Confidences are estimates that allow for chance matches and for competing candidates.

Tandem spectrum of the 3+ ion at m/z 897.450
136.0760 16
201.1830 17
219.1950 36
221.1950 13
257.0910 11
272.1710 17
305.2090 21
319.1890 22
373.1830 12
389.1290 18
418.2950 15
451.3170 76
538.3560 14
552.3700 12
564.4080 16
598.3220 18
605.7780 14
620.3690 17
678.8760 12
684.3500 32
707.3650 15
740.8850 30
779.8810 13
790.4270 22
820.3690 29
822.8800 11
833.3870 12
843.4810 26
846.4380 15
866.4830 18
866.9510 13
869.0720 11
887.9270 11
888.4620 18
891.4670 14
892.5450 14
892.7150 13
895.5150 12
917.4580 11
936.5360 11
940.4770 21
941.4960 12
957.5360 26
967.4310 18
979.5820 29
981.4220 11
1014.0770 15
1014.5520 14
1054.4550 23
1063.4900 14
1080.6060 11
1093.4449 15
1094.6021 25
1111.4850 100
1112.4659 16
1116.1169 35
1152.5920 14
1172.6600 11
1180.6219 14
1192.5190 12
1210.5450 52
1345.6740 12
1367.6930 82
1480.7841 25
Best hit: [iTRAQ8plex]-IDVFSIDTGDIVGSFETCNTPR, probability 0.99
Modified residues: an iTRAQ 8-plex tag on the N-terminus
Cleavages seen: 11 of 21
Taxon: Phaeodactylum tricornutum
Measured neutral mass: 2689.328 Da
What each peak is: y2 272.1710; cleaved tag 305.2090; int. DTGD 389.1290; b1 418.2950; y11^2 605.7780; y7 820.3690; b5 866.4830; y8 967.4310; b6 979.5820; y9 1054.4550; b7 1094.6021; y10 1111.4850; y11-H2O 1192.5190; y11 1210.5450; b10 1367.6930; b11 1480.7841

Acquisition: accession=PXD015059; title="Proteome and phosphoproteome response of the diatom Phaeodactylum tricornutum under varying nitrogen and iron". This sample is of Phaeodactylum tricornutum origin. Recorded for this sample: material: cells. The enzyme used for digestion was trypsin. Tandem mass spectra were obtained on LTQ Orbitrap Velos.